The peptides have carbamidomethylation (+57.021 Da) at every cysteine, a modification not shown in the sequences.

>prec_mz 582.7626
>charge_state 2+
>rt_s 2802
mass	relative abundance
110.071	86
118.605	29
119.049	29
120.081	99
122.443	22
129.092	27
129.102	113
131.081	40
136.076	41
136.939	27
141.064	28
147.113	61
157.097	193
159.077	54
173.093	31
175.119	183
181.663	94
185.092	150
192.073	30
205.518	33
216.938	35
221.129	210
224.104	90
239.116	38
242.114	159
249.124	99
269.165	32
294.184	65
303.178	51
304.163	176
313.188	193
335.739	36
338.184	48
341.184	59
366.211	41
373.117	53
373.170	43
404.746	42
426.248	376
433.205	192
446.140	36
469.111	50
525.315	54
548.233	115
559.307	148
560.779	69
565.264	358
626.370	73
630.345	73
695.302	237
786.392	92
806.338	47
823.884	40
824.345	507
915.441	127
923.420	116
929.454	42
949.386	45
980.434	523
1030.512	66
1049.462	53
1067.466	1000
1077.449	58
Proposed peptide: PSGVEFDEER, 0.99
Chemical formula: C49H73N13O20; Error: +1.0 ppm; Intensity explained: 56%; Protein: Probable soluble pyridine nucleotide transhydrogenase (sthA, P9WHH5); Location: 152-161; Protein's organism: Mycobacterium tuberculosis
Interpreted peaks: 120.081 = imm(F); 157.097 = a2; 175.119 = y1; 185.092 = b2; 224.104 = b3-H2O; 242.114 = b3; 304.163 = y2; 313.188 = a4; 341.184 = b4; 373.170 = SGVE internal; 433.205 = y3; 548.233 = y4; 695.302 = y5; 806.338 = y6-H2O; 824.345 = y6; 923.420 = y7; 980.434 = y8; 1049.462 = y9-H2O; 1067.466 = y9

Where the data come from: Sample from Mycobacterium tuberculosis H37Rv. Peptides were produced with trypsin as the protease. The measurements were made on Orbitrap Eclipse.